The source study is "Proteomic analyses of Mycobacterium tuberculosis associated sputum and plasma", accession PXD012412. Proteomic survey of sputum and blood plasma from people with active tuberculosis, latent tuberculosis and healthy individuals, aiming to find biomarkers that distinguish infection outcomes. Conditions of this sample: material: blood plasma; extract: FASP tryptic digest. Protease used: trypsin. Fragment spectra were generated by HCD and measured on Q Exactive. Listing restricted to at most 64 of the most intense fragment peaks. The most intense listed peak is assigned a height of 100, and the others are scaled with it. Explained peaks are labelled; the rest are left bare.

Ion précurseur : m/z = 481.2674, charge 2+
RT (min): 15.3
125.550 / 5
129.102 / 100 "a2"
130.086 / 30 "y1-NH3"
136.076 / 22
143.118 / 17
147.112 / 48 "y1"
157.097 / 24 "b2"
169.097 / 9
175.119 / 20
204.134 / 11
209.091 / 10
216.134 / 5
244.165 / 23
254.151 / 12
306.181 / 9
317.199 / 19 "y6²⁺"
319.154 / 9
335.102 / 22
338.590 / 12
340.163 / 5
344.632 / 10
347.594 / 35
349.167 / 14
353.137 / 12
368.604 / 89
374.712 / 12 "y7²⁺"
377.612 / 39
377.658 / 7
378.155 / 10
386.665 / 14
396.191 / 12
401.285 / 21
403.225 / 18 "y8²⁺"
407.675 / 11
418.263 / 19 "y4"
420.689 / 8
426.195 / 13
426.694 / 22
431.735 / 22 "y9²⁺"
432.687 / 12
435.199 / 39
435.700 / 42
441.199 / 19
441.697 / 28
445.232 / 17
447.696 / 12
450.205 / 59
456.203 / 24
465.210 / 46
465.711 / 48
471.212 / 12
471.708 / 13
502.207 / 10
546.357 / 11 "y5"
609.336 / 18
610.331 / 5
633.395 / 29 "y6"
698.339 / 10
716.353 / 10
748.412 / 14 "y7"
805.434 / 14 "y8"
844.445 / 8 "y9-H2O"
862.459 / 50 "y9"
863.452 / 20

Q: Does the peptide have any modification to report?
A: Yes. What should be reported: deamidation on N4.

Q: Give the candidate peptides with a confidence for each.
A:
#1 VGGN[Deamidated]SKGTLK, probability 99%

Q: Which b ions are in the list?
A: b2.